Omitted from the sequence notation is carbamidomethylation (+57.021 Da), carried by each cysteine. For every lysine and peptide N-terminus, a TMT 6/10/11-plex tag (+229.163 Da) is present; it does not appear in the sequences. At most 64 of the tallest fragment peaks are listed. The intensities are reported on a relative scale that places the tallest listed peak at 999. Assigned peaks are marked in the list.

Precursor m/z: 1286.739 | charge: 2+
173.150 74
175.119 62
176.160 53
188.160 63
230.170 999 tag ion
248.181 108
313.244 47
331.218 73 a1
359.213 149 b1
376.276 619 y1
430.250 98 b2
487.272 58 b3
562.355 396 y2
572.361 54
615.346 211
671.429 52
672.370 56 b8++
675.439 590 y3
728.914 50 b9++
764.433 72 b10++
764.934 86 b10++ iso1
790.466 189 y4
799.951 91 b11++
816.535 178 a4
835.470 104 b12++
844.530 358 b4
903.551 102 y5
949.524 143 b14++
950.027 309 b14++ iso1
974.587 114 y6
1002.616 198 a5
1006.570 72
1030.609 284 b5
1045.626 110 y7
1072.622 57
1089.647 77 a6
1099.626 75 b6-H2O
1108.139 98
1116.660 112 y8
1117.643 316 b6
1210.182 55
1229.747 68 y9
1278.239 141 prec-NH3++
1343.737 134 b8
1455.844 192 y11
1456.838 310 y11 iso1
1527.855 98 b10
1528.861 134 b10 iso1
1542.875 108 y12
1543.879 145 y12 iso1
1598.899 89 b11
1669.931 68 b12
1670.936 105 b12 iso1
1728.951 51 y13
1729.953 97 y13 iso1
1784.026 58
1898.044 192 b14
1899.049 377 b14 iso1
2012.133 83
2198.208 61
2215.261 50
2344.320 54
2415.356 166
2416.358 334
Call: EAGKWSPELAAALDLWK [99%]
Calculated mass: 2571.4669 Da | Share of listed intensity explained: 82% | Bond coverage: 15 of 16 | From protein: Ribulose bisphosphate carboxylase large chain (cbbL, Q31NB3) | Protein's organism: Synechococcus elongatus | Observed mass: 2571.463 Da | Stretches of unproven order: P7-E8

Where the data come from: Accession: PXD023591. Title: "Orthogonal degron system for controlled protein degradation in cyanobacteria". Organism of origin: Synechococcus elongatus PCC 7942 = FACHB-805. The study installs and optimizes an orthogonal degron system for inducible, controlled protein degradation in the cyanobacterium Synechococcus elongatus PCC 7942. Proteome-wide effects were assessed by TMT-labelled quantitative proteomics comparing uninduced cultures with cultures induced for 2 h and 4 h, three replicates each, all multiplexed in one run. The sample: strain: PCC 7942; method: TMT labelling, nanoLC-MS/MS Q Exactive HF-X, HCD DDA; mixed conditions: uninduced, 2 h induced, 4 h induced degron system (3 replicates each). The digesting enzyme was trypsin.